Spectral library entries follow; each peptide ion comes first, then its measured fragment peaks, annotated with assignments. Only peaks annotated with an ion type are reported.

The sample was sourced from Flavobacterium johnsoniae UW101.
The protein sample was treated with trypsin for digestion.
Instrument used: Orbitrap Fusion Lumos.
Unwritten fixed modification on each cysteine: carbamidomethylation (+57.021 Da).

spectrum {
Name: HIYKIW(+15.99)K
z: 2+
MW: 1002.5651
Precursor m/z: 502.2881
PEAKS
110.070  100 <immonium H>; 129.101  79 <y(1)-H2O>;
130.085  24 <y(1)-NH3>; 136.075  58 <immonium Y>;
147.112  39 <y(1)>; 223.154  97 <a(2)>;
251.149  61 <b(2)>; 292.164  15 <internal YK>;
316.165  8 <internal IW(+15.99)>; 331.175  31 <y(2)-H2O>;
349.185  22 <y(2)>; 396.202  14 <b(3)-H2O>;
405.248  12 <internal IYK>; 414.211  8 <b(3)>;
429.236  8 <b(6)++>; 462.269  14 <y(3)>;
493.277  6 <prec-H2O++>; 518.331  10 <internal IYKI>;
542.306  10 <b(4)>; 607.320  9 <internal YKIW(+15.99)>;
637.378  19 <b(5)-H2O>; 655.391  6 <b(5)>;
753.425  27 <y(5)>; 866.507  12 <y(6)>
}
Conf.: 90%

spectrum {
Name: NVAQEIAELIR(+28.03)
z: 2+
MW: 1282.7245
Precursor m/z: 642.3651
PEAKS
186.122  100 <a(2)>; 200.102  7 <internal AQ>;
203.148  8 <y(1)>; 214.117  51 <b(2)>;
285.154  18 <b(3)>; 314.168  8 <internal EIA>;
329.145  11 <internal AQE>; 429.316  10 <y(3)>;
491.283  8 <y(8)-H2O++>; 558.354  14 <y(4)>;
629.395  29 <y(5)>; 742.477  39 <y(6)>;
871.518  52 <y(7)>; 982.550  9 <y(8)-NH3>;
999.575  41 <y(8)>; 1070.614  94 <y(9)>
}
Conf.: 90%